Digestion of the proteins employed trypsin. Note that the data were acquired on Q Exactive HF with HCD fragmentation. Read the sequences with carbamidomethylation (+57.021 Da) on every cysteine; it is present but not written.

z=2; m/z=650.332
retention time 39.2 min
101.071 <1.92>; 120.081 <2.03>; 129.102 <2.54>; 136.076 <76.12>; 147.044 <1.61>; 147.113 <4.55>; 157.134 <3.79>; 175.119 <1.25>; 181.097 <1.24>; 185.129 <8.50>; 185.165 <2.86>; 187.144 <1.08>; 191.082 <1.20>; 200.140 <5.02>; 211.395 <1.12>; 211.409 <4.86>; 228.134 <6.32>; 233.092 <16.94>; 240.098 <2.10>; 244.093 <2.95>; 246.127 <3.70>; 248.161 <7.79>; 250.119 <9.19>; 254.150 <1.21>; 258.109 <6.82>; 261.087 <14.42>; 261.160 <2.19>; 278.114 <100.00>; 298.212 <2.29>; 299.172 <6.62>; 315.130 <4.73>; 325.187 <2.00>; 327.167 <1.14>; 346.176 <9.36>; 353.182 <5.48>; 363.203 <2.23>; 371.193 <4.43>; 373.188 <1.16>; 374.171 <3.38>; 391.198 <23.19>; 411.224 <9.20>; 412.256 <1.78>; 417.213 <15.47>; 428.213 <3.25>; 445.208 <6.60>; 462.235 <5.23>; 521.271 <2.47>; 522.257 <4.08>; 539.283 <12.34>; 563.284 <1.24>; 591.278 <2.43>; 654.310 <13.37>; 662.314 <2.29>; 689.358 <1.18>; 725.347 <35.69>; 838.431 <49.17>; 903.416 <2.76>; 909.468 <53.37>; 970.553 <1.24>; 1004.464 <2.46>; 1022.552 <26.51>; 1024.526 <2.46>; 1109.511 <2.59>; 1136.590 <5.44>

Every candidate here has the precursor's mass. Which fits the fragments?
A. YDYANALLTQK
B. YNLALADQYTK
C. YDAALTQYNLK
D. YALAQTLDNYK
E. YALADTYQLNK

B; YNLALADQYTK.

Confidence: confident
Interpreted peaks:
101.071 imm Q
129.102 y1-H2O
136.076 imm Y
147.113 y1
157.134 int(LA-CO)
185.129 int(LA)
200.140 int(NL-CO)
228.134 int(NL)
244.093 int(DQ)
248.161 y2
250.119 a2
261.087 b2-NH3
278.114 b2
298.212 int(LAL)
299.172 int(NLA)
315.130 int(ADQ)
363.203 a3
371.193 int(ALAD)
373.188 b3-H2O
374.171 b3-NH3
391.198 b3
411.224 y3
412.256 int(NLAL)
428.213 int(LADQ)
445.208 b4-NH3
462.235 b4
521.271 y4-H2O
522.257 y4-NH3
539.283 y4
654.310 y5
725.347 y6
838.431 y7
909.468 y8
1022.552 y9
1136.590 y10